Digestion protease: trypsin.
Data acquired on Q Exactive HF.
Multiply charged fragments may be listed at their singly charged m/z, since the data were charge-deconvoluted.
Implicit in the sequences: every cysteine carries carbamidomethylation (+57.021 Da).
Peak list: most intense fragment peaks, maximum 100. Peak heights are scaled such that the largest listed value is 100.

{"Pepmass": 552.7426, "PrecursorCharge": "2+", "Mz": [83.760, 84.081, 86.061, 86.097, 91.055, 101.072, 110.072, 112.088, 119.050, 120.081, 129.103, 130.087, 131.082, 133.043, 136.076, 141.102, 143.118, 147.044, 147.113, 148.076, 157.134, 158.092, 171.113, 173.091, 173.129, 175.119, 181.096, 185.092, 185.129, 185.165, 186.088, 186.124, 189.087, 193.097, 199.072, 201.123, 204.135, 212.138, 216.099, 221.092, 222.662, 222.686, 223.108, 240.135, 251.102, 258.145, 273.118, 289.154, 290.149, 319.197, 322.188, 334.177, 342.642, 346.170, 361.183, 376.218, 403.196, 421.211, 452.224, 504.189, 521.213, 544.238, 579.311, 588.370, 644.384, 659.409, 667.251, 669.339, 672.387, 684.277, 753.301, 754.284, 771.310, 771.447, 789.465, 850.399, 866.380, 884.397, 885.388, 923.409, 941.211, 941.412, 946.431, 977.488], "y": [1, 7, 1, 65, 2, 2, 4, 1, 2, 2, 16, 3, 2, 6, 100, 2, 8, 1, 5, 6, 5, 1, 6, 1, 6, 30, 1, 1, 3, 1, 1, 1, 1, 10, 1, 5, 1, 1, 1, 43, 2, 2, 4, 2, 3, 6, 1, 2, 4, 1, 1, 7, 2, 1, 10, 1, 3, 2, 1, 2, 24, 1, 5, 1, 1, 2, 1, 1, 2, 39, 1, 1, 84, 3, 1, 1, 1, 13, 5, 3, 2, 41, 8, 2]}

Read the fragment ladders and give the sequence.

The neutral mass is 1103.471 Da for the 2+ precursor at m/z 552.7426.

y series from the C-terminal end, starting value H2O + H+ (19.018):
y1 175.119: +156.101 = R
y2 290.149: +115.030 = D
y3 361.183: +71.034 = A
y4 521.213: +160.030 = C(+57.02)
y5 684.277: +163.064 = Y
y6 771.310: +87.033 = S
y7 884.397: +113.087 = L/I
y8 941.412: +57.015 = G
Gap between the last y ion and the whole peptide (MH+): 163.07 = Y

b series, read from the N-terminus, starting from a proton (1.007):
b2 221.092: +220.085 = a gap that could be G + Y
b3 334.177: +113.085 = L/I
b4 421.211: +87.034 = S

Match = YGLSYCADR, mass (calc.) = 1103.471 Da. The ladders do not distinguish L from I.

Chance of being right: 99%
Peak annotations:
- 86.097: Imm-L/I
- 112.088: Imm-R-NH3
- 133.043: Imm-C(cam)
- 136.076: Imm-Y
- 143.118: GL-CO internal
- 158.092: y1-NH3
- 171.113: GL internal
- 173.129: LS-CO internal
- 175.119: y1
- 193.097: a2
- 201.123: LS internal
- 221.092: b2
- 223.108: SY-CO internal
- 240.135: GLS-H2O internal
- 251.102: SY internal
- 258.145: GLS internal
- 273.118: y2-NH3
- 290.149: y2
- 334.177: b3
- 342.642: y5^2
- 361.183: y3
- 403.196: b4-H2O
- 421.211: b4
- 504.189: y4-NH3
- 521.213: y4
- 667.251: y5-NH3
- 684.277: y5
- 753.301: y6-H2O
- 754.284: y6-NH3
- 771.310: y6
- 866.380: y7-H2O
- 884.397: y7
- 923.409: y8-H2O
- 941.412: y8